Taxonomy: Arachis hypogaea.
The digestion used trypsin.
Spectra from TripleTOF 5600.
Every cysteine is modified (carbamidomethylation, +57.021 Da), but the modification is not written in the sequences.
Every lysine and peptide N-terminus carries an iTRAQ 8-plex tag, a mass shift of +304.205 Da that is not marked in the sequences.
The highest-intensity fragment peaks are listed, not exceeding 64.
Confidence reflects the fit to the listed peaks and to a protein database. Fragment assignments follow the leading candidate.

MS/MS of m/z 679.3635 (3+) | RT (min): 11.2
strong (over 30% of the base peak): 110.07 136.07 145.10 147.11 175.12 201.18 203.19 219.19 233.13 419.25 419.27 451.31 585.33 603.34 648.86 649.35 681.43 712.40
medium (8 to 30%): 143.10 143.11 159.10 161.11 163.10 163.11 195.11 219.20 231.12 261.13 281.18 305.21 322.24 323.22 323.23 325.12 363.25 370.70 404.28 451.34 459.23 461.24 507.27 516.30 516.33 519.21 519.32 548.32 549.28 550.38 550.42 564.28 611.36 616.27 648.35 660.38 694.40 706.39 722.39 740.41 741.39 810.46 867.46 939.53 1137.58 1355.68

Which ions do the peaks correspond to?
110.07 imm(H); 136.07 imm(Y); 370.70 b(4)^2; 419.25 b(1); 451.31 y(1); 459.23 b(6)-17^2; 516.30 b(2); 549.28 b(7)^2; 550.38 y(2); 585.33 b(3)-18; 603.34 b(3); 681.43 y(3); 712.40 a(4); 722.39 b(4)-18; 740.41 b(4); 810.46 y(4)

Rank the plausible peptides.
* NPSHPPYEEMVK - confident

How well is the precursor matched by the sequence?
Referenced to the computed m/z of 679.3625, the error is +1.4 ppm.